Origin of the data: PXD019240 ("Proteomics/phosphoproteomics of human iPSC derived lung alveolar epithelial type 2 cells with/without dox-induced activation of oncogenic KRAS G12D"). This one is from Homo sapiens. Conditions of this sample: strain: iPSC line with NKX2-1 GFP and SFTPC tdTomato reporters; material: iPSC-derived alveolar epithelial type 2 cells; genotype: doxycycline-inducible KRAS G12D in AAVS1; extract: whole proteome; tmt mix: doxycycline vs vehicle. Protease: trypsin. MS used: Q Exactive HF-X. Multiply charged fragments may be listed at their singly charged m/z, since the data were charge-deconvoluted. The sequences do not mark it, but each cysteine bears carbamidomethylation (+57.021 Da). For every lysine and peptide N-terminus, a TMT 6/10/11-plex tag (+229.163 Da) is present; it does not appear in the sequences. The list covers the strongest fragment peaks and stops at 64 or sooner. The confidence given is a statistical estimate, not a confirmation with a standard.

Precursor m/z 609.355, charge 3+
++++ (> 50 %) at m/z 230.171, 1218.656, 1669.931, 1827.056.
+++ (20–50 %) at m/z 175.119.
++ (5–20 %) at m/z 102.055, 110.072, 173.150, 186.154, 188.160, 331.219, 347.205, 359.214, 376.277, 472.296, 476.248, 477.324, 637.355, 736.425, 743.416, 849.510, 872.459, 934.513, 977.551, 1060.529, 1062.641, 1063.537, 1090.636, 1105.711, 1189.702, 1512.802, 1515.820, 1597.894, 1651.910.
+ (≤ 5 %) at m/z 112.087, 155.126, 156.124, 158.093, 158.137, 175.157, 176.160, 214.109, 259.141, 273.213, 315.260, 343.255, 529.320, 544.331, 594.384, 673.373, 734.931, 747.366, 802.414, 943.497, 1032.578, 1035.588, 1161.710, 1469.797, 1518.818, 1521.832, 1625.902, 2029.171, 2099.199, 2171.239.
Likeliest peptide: ETCKLVCTK
Posterior probability: 0.90
Competing matches: -
Modifications: only the fixed ones
Molecular formula: C70[13C]12H143N16[15N]3O22S2
Share of listed intensity explained: 27%
Cleavages seen: 6 of 8
Protein match: Transmembrane 9 superfamily member 2 (TM9SF2, Q99805)
Location: 118-126
Observed mass: 1825.043 Da
Fragment annotation:
376.277: y1
477.324: y2
637.355: y3
736.425: y4
849.510: y5
359.214: b1
977.551: b4
1090.636: b5
1189.702: b6
331.219: a1
1062.641: a5
1161.710: a6
102.055: imm E
230.171: cleaved tag